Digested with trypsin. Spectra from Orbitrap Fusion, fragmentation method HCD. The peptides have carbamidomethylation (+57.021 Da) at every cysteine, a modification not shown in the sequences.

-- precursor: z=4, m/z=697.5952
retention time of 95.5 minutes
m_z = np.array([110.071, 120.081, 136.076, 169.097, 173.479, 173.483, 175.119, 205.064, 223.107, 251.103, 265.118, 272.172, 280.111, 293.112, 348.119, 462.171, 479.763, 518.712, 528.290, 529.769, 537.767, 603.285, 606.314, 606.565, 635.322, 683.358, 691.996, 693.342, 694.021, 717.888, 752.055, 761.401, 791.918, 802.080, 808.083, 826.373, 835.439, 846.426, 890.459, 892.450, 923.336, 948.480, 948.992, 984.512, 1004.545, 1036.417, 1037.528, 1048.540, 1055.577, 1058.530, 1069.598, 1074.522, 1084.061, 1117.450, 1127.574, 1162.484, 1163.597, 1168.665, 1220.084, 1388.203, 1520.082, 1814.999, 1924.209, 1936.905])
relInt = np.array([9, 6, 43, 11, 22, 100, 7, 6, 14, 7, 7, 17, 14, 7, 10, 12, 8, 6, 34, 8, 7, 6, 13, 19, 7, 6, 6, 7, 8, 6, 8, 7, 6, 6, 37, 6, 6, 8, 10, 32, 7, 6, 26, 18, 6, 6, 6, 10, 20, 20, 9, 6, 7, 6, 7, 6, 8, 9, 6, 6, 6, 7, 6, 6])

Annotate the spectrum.
* 110.071 = imm. H
* 120.081 = imm. F
* 136.076 = imm. Y
* 175.119 = y1
* 223.107 = a2
* 251.103 = b2
* 272.172 = y2
* 348.119 = b3-H2O
* 606.314 = y22++++
* 606.565 = y22++++ M+1
* 693.342 = precursor-NH3++++
* 717.888 = y12++
* 752.055 = y20+++
* 761.401 = y13++
* 808.083 = y22+++
* 846.426 = y23+++
* 892.450 = y15++
* 948.992 = y16++
* 984.512 = y17++
* 1048.540 = y18++
* 1069.598 = y9
* 1084.061 = y19++
* 1127.574 = y20++
* 1168.665 = y10

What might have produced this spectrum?
YSDPASAQALFDSEHVIDNVKVEPR (confident)